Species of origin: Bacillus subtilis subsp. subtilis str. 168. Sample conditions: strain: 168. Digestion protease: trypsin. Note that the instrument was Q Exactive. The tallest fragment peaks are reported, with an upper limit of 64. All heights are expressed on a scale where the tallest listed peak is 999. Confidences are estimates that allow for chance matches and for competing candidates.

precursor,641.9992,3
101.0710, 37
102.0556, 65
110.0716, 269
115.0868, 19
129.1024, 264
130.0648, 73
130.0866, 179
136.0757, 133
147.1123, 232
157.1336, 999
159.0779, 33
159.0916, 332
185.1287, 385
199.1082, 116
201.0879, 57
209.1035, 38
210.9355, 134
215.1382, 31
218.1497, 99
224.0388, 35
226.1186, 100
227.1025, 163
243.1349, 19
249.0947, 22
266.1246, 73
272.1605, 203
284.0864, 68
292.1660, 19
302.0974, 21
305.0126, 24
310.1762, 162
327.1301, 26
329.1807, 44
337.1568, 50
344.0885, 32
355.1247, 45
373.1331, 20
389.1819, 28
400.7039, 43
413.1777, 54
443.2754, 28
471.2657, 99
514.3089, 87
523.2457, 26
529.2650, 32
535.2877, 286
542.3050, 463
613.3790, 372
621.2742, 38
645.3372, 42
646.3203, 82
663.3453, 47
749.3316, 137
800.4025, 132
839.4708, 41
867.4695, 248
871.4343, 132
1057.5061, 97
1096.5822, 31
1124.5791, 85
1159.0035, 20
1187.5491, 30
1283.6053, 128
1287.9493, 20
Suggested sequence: RTGGVAVPEWAHQPQYK
Conf.: confident
Other contenders: n/a
Precursor mass error: +0.3 ppm
Matched intensity: 60%
Cleavages seen: 10 of 16
From protein: Lactate utilization protein C (lutC, O32259)
Position in protein: 25-41
Fragment assignments:
y1	147.1123
y2	310.1762
y4	535.2877
y5	663.3453
y6	800.4025
y6(2+)	400.7039
y7	871.4343
y8	1057.5061
y8(2+)	529.2650
y10	1283.6053
b5	471.2657
b6	542.3050
b9	867.4695
b11	1124.5791
y1-18	129.1024
y1-17	130.0866
y2-18	292.1660
y5-17	646.3203
a6	514.3089
a9	839.4708
a11	1096.5822
int(PE-28)	199.1082
int(AH)	209.1035
int(QP)	226.1186
int(PE)	227.1025
int(HQ)	266.1246
int(PQY)	389.1819
int(PEW)	413.1777
int(PEWAH)	621.2742
int(PEWAHQ)	749.3316
Imm-Q	101.0710
Imm-E	102.0556
Imm-H	110.0716
Imm-Y	136.0757
Imm-W	159.0916